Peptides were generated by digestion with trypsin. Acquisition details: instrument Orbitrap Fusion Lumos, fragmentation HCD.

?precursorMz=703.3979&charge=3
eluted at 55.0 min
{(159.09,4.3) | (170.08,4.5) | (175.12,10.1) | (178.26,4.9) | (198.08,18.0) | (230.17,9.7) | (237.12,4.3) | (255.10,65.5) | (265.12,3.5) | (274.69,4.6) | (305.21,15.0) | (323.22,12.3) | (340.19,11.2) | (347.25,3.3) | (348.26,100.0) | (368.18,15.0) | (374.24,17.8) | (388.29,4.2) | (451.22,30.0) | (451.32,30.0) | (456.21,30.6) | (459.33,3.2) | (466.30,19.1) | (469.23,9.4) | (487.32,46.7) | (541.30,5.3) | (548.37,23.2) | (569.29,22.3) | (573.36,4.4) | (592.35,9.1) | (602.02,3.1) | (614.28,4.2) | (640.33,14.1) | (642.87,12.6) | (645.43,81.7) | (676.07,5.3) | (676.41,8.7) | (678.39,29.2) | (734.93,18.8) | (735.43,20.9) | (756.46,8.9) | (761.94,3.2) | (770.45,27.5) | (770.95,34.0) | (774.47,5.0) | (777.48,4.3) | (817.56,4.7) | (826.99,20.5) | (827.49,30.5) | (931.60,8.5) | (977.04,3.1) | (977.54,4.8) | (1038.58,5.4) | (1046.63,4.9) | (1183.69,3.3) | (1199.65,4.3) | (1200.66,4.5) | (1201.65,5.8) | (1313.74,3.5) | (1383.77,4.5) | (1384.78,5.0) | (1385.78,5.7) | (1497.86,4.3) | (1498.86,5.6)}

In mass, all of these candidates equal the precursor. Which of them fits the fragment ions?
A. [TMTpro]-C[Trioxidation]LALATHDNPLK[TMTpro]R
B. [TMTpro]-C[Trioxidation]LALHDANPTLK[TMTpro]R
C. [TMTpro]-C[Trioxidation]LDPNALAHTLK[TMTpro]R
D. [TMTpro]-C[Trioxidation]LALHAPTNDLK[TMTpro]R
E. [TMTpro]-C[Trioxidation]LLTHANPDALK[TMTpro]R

A, that is, [TMTpro]-C[Trioxidation]LALATHDNPLK[TMTpro]R. b and y ions matched in the spectrum: 15 for A, 8 for B, 5 for C, 8 for D and 5 for E.

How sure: 90%
Explained peaks: y1 at 175.12; y4 at 817.56; y5 at 931.60; y5 2+ at 466.30; y6 at 1046.63; y7 at 1183.69; y7 2+ at 592.35; y8 2+ at 642.87; y9 2+ at 678.39; y10 2+ at 734.93; y11 2+ at 770.45; y12 2+ at 826.99; b1 at 456.21; b2 at 569.29; b3 at 640.33; y11-NH3 2+ at 761.94; a2 at 541.30; whole tag at 305.21; y10 2+ iso1 at 735.43; y11 2+ iso1 at 770.95; y12 2+ iso1 at 827.49